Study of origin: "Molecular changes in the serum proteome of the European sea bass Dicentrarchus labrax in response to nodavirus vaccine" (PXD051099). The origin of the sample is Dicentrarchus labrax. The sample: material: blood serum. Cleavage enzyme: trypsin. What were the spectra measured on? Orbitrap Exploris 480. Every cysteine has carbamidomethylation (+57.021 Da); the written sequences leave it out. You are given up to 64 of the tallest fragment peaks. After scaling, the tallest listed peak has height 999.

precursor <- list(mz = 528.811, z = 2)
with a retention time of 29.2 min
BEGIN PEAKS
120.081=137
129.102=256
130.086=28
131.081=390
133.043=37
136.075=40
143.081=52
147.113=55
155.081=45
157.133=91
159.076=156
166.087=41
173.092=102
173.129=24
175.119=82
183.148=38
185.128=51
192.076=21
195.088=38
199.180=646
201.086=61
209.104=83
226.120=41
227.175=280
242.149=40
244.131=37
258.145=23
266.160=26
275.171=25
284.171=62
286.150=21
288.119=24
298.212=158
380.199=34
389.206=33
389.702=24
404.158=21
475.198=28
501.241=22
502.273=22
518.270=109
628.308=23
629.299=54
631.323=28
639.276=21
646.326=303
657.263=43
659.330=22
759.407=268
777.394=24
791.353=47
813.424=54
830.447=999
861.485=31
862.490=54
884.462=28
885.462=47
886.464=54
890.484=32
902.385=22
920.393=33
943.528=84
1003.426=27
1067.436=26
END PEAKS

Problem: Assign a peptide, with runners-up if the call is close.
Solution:
1. IIAIQNTQR | high

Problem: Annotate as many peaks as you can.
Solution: IA-CO internal 157.133, y1+ 175.119, IA internal 185.128, a2+ 199.180, b2+ 227.175, IQ internal 242.149, y2-NH3+ 286.150, b3+ 298.212, y4-NH3+ 501.241, y4+ 518.270, y5-NH3+ 629.299, y5+ 646.326, y6+ 759.407, y7-NH3+ 813.424, y7+ 830.447, y8+ 943.528

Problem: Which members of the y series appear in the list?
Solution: y1, y4, y5, y6, y7 and y8.

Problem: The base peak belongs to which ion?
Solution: The peak at m/z 830.447 is the ion y7+, which here means the last 7 residues (AIQNTQR), charge 1+.

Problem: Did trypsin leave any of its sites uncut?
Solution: Missed sites: 0.

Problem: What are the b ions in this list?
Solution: b2 and b3.